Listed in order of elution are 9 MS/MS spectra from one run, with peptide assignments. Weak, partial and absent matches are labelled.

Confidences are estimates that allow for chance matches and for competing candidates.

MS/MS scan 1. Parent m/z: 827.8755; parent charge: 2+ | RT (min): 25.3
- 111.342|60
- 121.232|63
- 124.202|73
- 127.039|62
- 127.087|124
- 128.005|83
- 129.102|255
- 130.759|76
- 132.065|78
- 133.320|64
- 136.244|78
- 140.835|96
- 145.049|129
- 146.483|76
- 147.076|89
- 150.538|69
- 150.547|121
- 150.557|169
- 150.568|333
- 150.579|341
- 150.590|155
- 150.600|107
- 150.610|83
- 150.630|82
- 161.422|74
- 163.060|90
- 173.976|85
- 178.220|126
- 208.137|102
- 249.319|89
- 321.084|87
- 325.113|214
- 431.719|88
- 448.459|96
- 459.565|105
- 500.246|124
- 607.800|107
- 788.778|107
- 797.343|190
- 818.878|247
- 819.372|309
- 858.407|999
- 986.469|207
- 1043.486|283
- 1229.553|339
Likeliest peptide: no reliable match

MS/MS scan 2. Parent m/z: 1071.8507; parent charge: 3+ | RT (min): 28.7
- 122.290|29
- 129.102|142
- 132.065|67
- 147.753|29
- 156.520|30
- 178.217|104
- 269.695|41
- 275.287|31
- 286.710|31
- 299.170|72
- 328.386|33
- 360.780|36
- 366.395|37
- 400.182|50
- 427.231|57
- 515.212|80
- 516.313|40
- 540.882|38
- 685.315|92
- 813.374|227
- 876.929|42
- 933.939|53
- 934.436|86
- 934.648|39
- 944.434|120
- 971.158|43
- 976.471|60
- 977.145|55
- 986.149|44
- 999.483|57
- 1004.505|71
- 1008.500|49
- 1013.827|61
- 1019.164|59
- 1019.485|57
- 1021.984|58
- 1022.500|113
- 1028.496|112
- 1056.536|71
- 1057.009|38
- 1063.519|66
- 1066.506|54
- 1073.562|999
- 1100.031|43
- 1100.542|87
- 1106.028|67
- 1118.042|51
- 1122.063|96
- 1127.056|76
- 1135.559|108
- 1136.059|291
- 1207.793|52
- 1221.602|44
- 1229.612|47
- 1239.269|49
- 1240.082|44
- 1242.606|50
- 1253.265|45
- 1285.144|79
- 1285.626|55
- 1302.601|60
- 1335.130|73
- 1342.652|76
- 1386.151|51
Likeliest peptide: unknown

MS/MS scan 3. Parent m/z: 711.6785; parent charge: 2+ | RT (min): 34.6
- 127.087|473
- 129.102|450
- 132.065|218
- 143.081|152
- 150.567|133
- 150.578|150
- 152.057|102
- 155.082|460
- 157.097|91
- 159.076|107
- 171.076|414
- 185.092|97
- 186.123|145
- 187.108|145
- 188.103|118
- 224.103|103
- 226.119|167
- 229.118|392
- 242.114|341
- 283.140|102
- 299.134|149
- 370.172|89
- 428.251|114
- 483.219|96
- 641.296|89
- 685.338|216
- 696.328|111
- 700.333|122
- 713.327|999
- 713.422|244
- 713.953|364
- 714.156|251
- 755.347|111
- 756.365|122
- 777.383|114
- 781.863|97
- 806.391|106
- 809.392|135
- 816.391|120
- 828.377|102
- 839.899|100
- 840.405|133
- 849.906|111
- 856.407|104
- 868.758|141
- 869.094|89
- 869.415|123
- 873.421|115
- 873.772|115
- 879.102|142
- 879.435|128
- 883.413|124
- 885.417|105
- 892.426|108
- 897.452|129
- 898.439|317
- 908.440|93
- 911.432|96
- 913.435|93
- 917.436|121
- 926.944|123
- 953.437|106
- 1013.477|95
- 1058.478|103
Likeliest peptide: none found

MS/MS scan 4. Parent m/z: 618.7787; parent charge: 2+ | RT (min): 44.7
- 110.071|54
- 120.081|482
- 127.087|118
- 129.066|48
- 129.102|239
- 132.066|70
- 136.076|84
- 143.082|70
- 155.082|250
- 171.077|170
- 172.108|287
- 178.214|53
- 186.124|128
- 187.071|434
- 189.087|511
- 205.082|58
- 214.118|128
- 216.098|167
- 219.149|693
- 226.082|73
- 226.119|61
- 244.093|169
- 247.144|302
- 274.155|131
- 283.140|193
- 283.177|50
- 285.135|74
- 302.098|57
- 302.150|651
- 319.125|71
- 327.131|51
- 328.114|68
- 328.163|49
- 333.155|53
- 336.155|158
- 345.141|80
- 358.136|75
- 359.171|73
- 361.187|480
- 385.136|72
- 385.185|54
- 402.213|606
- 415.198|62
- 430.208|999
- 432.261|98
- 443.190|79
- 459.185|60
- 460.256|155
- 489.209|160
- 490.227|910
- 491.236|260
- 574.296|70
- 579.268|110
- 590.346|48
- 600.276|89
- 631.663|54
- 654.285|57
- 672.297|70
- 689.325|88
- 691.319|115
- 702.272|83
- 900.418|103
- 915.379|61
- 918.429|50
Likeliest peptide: FVNVNDQTNEG (0.99)
Modified residues: none
Error: +0.8 ppm
Share of listed intensity explained: 31%
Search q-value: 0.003
Peak identities: imm. F 120.08 | y2-H2O 187.07 | y2 205.08 | a2 219.15 | b2 247.14 | y3-NH3 302.10 | y3 319.13 | int(DQT-H2O) 327.13 | int(NVN) 328.16 | int(DQT) 345.14 | int(NDQ) 358.14 | b3 361.19 | a4 432.26 | int(NVND) 443.19 | int(NDQT) 459.19 | b4 460.26 | b5 574.30 | b6-NH3 672.30 | b6 689.33 | b8-H2O 900.42 | b8 918.43

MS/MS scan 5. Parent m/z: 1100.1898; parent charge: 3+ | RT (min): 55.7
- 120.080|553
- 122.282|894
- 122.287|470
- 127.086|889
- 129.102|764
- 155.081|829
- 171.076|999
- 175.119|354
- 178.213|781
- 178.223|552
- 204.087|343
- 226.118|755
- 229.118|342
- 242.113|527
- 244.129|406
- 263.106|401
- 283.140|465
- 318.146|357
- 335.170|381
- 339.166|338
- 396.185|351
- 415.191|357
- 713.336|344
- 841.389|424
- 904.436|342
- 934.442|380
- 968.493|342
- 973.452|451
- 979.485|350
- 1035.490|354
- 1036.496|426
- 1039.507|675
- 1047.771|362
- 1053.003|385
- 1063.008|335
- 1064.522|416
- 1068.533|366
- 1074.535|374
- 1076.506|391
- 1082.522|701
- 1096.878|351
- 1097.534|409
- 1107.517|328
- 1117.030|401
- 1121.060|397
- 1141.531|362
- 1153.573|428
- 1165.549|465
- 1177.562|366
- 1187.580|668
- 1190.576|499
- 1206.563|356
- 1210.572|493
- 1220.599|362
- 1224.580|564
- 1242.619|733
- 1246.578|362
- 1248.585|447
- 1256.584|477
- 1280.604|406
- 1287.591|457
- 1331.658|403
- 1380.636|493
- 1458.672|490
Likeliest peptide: no confident match

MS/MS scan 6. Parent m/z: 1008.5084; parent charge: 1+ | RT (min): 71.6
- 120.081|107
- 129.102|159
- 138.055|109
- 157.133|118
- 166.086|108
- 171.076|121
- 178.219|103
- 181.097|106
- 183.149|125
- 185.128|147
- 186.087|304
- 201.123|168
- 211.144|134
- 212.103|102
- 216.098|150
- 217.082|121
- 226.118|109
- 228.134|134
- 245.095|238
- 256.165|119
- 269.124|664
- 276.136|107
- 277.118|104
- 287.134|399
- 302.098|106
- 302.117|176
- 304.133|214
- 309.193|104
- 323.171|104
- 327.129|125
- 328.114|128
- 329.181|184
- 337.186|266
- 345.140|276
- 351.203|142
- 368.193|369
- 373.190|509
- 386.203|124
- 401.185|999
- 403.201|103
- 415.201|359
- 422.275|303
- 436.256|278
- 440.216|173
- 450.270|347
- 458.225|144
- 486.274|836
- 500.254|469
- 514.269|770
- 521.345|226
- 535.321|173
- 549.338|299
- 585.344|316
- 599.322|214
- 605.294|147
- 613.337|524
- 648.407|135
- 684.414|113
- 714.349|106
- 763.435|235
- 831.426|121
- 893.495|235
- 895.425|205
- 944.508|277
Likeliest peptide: LPM[Oxidation]GVVVDY (0.90)
Modified residues: oxidation on M3
Error: +1.3 ppm
Share of listed intensity explained: 32%
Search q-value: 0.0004
Peak identities: a2 183.15 | b2 211.14 | b4-CH4SO 351.20 | b4 415.20 | b5-CH4SO 450.27 | a5 486.27 | b5 514.27 | b6-CH4SO 549.34 | a6 585.34 | b6 613.34 | b7-CH4SO 648.41 | b8-CH4SO 763.44 | y8-CH4SO 831.43 | y8 895.43 | precursor-CH4SO 944.51

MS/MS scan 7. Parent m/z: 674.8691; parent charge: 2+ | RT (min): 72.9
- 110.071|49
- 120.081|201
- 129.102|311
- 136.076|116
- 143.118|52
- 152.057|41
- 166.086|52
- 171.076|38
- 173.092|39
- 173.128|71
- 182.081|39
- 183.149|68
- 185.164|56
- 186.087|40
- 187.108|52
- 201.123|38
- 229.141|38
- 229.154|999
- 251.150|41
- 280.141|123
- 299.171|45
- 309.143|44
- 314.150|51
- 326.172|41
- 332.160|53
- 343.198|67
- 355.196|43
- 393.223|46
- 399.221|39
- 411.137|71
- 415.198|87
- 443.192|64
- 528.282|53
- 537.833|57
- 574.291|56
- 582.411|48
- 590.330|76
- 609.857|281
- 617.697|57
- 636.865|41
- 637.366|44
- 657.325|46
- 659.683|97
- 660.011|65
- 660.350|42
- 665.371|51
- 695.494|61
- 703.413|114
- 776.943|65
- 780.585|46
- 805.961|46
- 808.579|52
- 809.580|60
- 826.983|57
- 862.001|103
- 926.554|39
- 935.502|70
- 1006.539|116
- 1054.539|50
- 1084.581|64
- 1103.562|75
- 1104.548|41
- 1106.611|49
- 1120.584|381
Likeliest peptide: YKGQILTMANPI (0.90)
Modified residues: none
Error: +1.2 ppm
Share of listed intensity explained: 38%
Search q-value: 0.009
Peak identities: imm. Y 136.08 | y2 229.15 | int(GQI) 299.17 | y3-NH3 326.17 | b3-NH3 332.16 | y3 343.20 | b5 590.33 | b6 703.41 | b8 935.50 | b9 1006.54 | b10-NH3 1103.56 | b10 1120.58

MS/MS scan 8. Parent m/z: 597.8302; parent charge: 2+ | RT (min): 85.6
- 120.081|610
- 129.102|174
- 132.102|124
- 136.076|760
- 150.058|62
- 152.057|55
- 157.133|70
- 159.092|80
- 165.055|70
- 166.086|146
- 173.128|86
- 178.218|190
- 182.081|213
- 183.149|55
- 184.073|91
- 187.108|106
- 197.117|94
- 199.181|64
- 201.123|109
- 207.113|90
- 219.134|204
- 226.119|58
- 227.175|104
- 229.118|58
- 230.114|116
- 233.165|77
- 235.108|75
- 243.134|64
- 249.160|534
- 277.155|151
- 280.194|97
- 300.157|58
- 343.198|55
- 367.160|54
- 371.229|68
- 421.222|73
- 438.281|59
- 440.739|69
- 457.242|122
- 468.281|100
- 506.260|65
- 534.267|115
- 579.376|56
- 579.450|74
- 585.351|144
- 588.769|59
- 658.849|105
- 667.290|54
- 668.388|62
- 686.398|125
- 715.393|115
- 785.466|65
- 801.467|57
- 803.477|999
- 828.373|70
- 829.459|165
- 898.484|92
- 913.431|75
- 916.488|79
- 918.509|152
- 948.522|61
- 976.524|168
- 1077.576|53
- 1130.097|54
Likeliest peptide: YLDPRLAFTV (0.90)
Modified residues: none
Error: +1.2 ppm
Share of listed intensity explained: 52%
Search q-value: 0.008
Peak identities: imm. F 120.08 | imm. Y 136.08 | y2-H2O 201.12 | y2 219.13 | int(LD) 229.12 | a2 249.16 | b2 277.16 | int(PRLA) 438.28 | int(PRLAF) 585.35 | int(PRLAFT) 686.40 | y7-H2O 785.47 | a7 801.47 | y7 803.48 | b7 829.46 | y8 918.51 | b8 976.52 | b9 1077.58

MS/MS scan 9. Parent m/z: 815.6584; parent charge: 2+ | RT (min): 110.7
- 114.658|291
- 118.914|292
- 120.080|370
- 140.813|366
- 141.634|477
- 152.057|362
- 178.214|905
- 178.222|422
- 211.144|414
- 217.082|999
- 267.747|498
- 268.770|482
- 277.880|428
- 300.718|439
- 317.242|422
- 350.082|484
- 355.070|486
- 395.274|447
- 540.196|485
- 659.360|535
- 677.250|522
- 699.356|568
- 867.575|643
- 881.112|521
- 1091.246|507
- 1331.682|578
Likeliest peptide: unassigned

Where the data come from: Sample origin: Homo sapiens. HLA-I immunoprecipitation from isolated hepatocytes; peptides eluted with 0.15% TFA, 10 kDa filtered, C18/HLB desalted; nanoLC (50 cm C18, 2 h gradient) on Orbitrap Fusion Lumos, positive mode, DDA with HCD fragmentation. Sample details: extract: HLA-I bound peptides (immunoprecipitation). Protease treatment was omitted before the peptides were measured. Fragment spectra were generated by HCD and measured on Orbitrap Fusion Lumos.